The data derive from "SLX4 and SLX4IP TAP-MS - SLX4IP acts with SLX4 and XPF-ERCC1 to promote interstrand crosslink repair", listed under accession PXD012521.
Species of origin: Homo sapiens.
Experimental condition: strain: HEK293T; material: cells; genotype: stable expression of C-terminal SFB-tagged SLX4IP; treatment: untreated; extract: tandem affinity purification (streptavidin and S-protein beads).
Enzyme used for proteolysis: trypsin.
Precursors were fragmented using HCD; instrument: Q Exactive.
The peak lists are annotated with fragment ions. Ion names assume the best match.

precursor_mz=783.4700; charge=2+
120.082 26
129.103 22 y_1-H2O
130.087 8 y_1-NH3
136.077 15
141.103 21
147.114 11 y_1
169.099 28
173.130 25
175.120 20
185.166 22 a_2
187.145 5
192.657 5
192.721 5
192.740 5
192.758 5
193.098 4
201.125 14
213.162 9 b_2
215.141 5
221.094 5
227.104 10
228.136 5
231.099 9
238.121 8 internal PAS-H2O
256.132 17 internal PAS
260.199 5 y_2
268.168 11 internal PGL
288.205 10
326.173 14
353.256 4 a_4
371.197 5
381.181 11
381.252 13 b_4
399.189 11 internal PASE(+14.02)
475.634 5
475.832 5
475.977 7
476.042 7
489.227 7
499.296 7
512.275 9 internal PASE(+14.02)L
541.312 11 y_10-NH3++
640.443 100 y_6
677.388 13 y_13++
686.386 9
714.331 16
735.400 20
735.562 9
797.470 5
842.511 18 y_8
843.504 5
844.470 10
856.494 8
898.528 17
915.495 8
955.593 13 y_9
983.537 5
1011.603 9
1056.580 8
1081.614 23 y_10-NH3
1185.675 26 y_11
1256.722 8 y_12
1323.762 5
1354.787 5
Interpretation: VLPASE(+14.02)LSDPGLLLK (fairly high, 90%)
Modifications: methylation on E6; Formula: C72H124N16O22; Theoretical neutral mass: 1564.9076 Da; Share of listed intensity explained: 46%